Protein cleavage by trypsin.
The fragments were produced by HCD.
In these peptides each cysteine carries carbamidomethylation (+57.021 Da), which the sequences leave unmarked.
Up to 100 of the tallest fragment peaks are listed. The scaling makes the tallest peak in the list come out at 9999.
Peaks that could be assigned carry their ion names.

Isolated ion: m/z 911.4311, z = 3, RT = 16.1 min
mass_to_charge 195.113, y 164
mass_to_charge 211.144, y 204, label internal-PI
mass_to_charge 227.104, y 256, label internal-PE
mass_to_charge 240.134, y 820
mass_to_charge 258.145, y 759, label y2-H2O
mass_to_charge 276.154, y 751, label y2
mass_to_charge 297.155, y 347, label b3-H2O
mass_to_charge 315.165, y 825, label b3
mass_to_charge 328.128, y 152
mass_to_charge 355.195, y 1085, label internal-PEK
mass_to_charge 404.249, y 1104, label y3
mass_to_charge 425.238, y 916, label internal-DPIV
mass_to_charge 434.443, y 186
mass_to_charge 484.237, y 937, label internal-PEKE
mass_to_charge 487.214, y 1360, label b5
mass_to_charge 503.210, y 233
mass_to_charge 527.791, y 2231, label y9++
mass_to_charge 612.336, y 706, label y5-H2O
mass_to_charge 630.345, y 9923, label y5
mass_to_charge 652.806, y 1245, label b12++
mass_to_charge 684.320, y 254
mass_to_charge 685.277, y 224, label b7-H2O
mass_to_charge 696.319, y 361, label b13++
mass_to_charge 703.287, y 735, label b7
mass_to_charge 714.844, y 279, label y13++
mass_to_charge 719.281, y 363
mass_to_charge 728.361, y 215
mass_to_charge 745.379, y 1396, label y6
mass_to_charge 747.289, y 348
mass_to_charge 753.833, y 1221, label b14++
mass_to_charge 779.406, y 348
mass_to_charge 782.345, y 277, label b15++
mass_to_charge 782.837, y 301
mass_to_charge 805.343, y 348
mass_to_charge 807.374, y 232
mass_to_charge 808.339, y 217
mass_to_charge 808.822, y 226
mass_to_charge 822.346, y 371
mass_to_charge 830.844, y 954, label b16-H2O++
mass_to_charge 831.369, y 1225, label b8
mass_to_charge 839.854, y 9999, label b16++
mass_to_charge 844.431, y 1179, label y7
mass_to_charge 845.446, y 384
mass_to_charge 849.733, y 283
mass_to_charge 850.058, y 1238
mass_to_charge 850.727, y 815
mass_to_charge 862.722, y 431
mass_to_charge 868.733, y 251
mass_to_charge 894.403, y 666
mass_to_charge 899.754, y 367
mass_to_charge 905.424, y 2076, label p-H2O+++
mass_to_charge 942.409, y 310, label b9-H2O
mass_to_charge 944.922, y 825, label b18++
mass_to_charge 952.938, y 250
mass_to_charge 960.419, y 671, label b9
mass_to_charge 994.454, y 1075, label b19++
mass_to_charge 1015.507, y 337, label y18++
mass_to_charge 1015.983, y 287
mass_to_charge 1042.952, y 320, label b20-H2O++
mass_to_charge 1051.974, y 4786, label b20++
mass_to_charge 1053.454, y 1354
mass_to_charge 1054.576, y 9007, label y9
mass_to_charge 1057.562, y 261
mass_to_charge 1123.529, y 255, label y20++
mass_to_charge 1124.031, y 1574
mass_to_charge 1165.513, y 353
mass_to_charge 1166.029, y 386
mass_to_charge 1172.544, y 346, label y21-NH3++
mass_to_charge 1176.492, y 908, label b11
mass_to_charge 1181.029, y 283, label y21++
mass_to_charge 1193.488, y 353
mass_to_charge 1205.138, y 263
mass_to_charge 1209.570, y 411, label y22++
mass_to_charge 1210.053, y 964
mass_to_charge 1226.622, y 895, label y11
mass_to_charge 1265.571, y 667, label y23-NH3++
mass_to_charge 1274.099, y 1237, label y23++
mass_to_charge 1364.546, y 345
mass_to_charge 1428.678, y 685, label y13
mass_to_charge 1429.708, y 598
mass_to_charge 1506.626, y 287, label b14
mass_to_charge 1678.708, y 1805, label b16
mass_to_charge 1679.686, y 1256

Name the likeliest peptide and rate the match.
1. GKEGDSEKESEKSDGDPIVDPEKEK, secure

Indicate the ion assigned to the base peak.
You are looking at b16++ at m/z 839.854, which corresponds to the first 16 residues (GKEGDSEKESEKSDGD), charge 2+.

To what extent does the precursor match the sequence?
The m/z calculates to 911.4297, so the error is +1.6 ppm.

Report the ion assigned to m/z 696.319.
The peak at m/z 696.319 is the ion b13++, which here means the first 13 residues (GKEGDSEKESEKS), charge 2+.